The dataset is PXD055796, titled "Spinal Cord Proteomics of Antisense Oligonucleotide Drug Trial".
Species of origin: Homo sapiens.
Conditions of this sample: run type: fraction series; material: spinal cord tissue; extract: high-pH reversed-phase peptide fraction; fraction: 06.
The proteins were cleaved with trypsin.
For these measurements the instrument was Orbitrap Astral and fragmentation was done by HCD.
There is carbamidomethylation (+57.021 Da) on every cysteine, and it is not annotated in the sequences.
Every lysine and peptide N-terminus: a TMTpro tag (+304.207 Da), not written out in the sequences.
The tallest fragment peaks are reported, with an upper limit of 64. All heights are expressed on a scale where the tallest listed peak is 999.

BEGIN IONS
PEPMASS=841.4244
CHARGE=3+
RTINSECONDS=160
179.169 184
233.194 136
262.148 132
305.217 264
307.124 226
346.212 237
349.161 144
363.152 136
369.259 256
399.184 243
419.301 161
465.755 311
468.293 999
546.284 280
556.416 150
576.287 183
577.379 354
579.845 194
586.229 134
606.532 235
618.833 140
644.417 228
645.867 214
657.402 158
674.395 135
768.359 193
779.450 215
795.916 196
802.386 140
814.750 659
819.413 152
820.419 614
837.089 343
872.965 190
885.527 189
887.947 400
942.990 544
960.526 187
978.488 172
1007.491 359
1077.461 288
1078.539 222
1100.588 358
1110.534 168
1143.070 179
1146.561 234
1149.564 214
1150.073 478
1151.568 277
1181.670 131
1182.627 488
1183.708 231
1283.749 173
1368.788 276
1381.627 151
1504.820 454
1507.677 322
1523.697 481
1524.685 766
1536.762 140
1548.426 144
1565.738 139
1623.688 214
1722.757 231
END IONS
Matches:
* KM[Oxidation]DPSTCASTGSVQWSR, 0.90
Mods: oxidation on M2; Chemical formula: C93[13C]14H174N26[15N]4O35S2; Explained intensity: 13%; Bond coverage: 7 of 16; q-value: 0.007; Taxon: Homo sapiens
Fragment annotation:
mz,ion
262.148,y2
576.287,y4
819.413,y7
1007.491,y9
1078.539,y10
1523.697,y14
369.259,b1++
802.386,y7-NH3
305.217,tag ion